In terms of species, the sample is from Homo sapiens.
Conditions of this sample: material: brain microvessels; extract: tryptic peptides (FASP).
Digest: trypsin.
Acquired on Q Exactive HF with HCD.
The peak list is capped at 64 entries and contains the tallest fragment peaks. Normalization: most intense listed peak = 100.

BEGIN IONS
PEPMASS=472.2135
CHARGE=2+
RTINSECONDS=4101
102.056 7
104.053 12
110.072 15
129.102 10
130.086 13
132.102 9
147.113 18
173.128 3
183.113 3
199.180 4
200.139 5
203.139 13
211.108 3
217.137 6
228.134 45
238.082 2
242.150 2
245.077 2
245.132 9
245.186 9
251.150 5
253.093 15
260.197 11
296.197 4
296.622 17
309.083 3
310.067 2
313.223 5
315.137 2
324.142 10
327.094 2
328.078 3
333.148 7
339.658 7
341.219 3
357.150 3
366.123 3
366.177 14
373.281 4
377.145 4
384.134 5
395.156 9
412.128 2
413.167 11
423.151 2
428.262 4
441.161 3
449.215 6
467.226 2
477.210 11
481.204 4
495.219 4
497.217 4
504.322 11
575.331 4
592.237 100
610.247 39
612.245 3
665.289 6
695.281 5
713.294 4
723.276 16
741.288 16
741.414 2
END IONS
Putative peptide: EDLHDMLA
Conf.: 90%
PTMs: none
Calculated mass: 942.4117 Da
Error: +0.8 ppm
Intensity explained: 54%
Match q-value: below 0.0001
Precursor neutral mass: 942.412 Da
Termini: one end was not made by the enzyme
Residues whose order the peaks leave open: E1-D2, L3-H4, L7-A8
Assigned peaks:
102.056 → a1
104.053 → imm. M
110.072 → imm. H
203.139 → y2
217.137 → internal ML-28
245.077 → b2
245.132 → internal ML
251.150 → internal LH
253.093 → internal HD
296.622 → b5-18^2
366.177 → internal DLH
384.134 → internal HDM
467.226 → a4
477.210 → b4-18
481.204 → internal DLHD
495.219 → b4
497.217 → internal LHDM
592.237 → b5-18
610.247 → b5
713.294 → a6
723.276 → b6-18
741.288 → b6